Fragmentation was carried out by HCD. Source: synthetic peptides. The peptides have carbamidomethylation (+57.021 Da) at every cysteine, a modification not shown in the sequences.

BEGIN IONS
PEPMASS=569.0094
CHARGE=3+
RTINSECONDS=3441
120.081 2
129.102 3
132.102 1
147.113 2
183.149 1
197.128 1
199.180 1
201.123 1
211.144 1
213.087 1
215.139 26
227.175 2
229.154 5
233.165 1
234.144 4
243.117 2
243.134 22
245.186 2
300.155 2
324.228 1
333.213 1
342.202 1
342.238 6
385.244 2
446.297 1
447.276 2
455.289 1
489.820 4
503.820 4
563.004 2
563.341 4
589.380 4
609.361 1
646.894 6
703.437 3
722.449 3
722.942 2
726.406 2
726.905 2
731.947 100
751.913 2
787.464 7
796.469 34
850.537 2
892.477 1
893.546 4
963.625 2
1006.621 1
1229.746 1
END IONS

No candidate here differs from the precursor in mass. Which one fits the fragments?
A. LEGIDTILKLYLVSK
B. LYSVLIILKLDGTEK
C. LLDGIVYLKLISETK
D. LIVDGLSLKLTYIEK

LEGIDTILKLYLVSK, listed as A. Ion types: b and y; matched: 15 for A, 2 for B, 4 for C and 3 for D.

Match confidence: very strong
Assignments:
- y1, 147.113
- y2, 234.144
- y3, 333.213
- y4, 446.297
- y5, 609.361
- y6, 722.449
- y7, 850.537
- y8, 963.625
- y10²⁺, 589.380
- y11²⁺, 646.894
- y12²⁺, 703.437
- y13²⁺, 731.947
- y14²⁺, 796.469
- b2, 243.134
- b3, 300.155
- y1-H2O, 129.102
- y13-H2O²⁺, 722.942
- y14-H2O²⁺, 787.464
- a2, 215.139
- p-H2O³⁺, 563.004
- IL-CO internal, 199.180
- IL internal, 227.175
- p-H2O³⁺ isotope, 563.341